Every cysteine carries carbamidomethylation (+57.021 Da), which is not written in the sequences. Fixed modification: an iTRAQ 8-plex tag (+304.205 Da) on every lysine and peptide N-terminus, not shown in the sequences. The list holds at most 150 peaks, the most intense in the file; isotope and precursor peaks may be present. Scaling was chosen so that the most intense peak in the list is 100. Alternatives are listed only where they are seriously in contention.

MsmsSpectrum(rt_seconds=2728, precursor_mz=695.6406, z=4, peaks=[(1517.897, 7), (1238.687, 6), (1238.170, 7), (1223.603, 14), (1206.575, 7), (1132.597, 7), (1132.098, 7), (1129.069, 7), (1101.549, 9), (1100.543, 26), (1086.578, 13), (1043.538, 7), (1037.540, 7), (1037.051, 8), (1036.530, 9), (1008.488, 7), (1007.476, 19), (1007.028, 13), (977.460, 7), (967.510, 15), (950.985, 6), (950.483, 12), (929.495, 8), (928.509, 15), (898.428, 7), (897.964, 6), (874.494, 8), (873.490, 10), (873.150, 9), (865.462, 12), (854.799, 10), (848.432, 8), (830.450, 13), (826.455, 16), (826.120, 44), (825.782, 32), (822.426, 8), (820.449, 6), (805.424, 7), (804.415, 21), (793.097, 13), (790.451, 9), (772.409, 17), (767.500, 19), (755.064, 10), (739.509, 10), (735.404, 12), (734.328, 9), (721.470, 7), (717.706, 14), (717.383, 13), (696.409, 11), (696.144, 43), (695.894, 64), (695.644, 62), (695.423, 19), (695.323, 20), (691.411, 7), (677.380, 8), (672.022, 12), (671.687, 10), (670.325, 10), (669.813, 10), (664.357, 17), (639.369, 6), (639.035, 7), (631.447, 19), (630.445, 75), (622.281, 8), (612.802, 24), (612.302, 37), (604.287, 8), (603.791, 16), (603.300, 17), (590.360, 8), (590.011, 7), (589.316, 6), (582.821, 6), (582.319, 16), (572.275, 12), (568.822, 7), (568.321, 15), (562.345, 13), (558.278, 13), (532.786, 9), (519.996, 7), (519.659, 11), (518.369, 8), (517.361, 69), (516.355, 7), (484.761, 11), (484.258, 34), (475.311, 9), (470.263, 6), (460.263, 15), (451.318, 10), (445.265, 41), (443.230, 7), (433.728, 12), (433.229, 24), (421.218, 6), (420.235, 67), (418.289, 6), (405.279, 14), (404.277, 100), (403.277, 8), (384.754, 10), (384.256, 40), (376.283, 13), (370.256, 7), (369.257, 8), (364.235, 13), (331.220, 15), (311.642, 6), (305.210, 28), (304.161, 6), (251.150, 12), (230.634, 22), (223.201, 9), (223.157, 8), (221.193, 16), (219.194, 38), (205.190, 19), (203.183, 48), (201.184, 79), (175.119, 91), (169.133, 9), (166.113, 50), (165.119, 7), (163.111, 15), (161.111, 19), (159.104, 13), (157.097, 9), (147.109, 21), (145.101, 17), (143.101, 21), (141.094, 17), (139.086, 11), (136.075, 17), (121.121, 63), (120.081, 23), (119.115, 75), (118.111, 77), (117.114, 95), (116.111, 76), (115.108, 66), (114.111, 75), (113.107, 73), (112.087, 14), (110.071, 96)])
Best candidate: VILHLKEDQTEYLEERR
Match probability: 0.99
Other candidates: none
Modifications: only the fixed ones
Backbone bonds with an ion: 14 of 16
Neutral mass: 2778.533 Da
Residues whose order the peaks leave open: T10-E11, Y12-L13
Annotation: 110.071 = immonium H | 112.087 = immonium R-NH3 | 113.107 = reporter | 114.111 = reporter | 115.108 = reporter | 116.111 = reporter | 117.114 = reporter | 118.111 = reporter | 119.115 = reporter | 121.121 = reporter | 136.075 = immonium Y | 166.113 = y2 2+ | 175.119 = y1 | 223.157 = int LH-CO | 230.634 = y3 2+ | 251.150 = int LH | 305.210 = cleaved tag | 331.220 = y2 | 364.235 = int ILH | 376.283 = a1 | 384.256 = b4 2+ | 384.754 = b4 2+ M+1 | 404.277 = b1 | 405.279 = b1 M+1 | 433.229 = y6 2+ | 433.728 = y6 2+ M+1 | 443.230 = y3-NH3 | 460.263 = y3 | 517.361 = b2 | 518.369 = b2 M+1 | 519.659 = b8 3+ | 519.996 = b8 3+ M+1 | 562.345 = b9 3+ | 572.275 = y4-NH3 | 589.316 = y4 | 603.300 = y9-H2O 2+ | 603.791 = y9-NH3 2+ | 604.287 = y9-NH3 2+ M+1 | 612.302 = y9 2+ | 612.802 = y9 2+ M+1 | 630.445 = b3 | 631.447 = b3 M+1 | 639.035 = b11 3+ | 639.369 = b11 3+ M+1 | 669.813 = y10 2+ | 670.325 = y10 2+ M+1 | 671.687 = y13 3+ | 672.022 = y13 3+ M+1 | 677.380 = int KED | 695.644 = p 4+ | 695.894 = p 4+ M+1 | 696.144 = p 4+ M+2 | 717.383 = y14 3+ | 717.706 = y14 3+ M+1 | 721.470 = b7 2+ | 734.328 = y11 2+ | 739.509 = a4 | 755.064 = y15 3+ | 767.500 = b4 | 790.451 = int LKED | 805.424 = int KEDQ | 848.432 = y6-NH3 | 865.462 = y6 | 950.483 = y12 2+ | 950.985 = y12 2+ M+1 | 977.460 = y7-NH3 | 1007.028 = y13 2+ | 1132.098 = y15 2+ | 1132.597 = y15 2+ M+1 | 1206.575 = y9-NH3 | 1223.603 = y9

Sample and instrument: The sample is from Rattus rattus. Experimental condition: material: INS-1E insulinoma cells; strain: INS-1E. Cleavage enzyme: trypsin. Note that the data were acquired on LTQ Orbitrap Velos with HCD fragmentation.